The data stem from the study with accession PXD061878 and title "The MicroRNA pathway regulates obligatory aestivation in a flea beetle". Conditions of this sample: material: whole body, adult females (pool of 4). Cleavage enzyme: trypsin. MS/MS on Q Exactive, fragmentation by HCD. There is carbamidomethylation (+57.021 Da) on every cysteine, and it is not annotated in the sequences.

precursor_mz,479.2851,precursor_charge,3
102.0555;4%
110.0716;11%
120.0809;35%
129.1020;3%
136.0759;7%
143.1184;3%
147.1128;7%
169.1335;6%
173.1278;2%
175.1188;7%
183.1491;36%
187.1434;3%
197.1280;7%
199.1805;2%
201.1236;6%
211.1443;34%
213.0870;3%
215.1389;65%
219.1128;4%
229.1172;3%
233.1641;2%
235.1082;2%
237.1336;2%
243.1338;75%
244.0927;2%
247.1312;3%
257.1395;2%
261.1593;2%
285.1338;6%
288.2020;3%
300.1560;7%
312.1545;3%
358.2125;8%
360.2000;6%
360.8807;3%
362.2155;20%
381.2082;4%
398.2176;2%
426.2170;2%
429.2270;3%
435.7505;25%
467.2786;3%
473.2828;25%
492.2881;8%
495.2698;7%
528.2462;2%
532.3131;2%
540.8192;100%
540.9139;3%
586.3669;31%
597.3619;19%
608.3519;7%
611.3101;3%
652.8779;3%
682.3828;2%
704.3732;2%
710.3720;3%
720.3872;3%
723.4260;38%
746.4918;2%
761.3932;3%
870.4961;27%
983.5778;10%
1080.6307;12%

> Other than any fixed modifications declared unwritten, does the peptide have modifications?
No, there is none to report.

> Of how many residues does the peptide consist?
Peptide length = 12 residues.

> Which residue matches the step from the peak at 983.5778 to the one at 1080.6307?
A residue mass of 97.0528, that of proline (P), matches the observed gap of 97.0529.

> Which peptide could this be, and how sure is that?
- IEIPLFHILNAR (0.99)

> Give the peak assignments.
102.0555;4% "immonium E"
110.0716;11% "immonium H"
120.0809;35% "immonium F"
129.1020;3% "unassigned"
136.0759;7% "unassigned"
143.1184;3% "unassigned"
147.1128;7% "unassigned"
169.1335;6% "unassigned"
173.1278;2% "unassigned"
175.1188;7% "y1"
183.1491;36% "int(IP-28)"
187.1434;3% "unassigned"
197.1280;7% "unassigned"
199.1805;2% "unassigned"
201.1236;6% "unassigned"
211.1443;34% "int(IP)"
213.0870;3% "unassigned"
215.1389;65% "a2"
219.1128;4% "unassigned"
229.1172;3% "unassigned"
233.1641;2% "int(LF-28)"
235.1082;2% "unassigned"
237.1336;2% "unassigned"
243.1338;75% "b2"
244.0927;2% "unassigned"
247.1312;3% "unassigned"
257.1395;2% "int(FH-28)"
261.1593;2% "int(LF)"
285.1338;6% "int(FH)"
288.2020;3% "unassigned"
300.1560;7% "unassigned"
312.1545;3% "unassigned"
358.2125;8% "int(PLF)"
360.2000;6% "y3"
360.8807;3% "y9(3+)"
362.2155;20% "y6(2+)"
381.2082;4% "unassigned"
398.2176;2% "int(LFH)"
426.2170;2% "unassigned"
429.2270;3% "unassigned"
435.7505;25% "y7(2+)"
467.2786;3% "unassigned"
473.2828;25% "y4"
492.2881;8% "y8(2+)"
495.2698;7% "int(PLFH)"
528.2462;2% "unassigned"
532.3131;2% "unassigned"
540.8192;100% "y9(2+)"
540.9139;3% "unassigned"
586.3669;31% "y5"
597.3619;19% "y10(2+)"
608.3519;7% "int(PLFHI)"
611.3101;3% "unassigned"
652.8779;3% "y11-18(2+)"
682.3828;2% "unassigned"
704.3732;2% "unassigned"
710.3720;3% "unassigned"
720.3872;3% "unassigned"
723.4260;38% "y6"
746.4918;2% "unassigned"
761.3932;3% "unassigned"
870.4961;27% "y7"
983.5778;10% "y8"
1080.6307;12% "y9"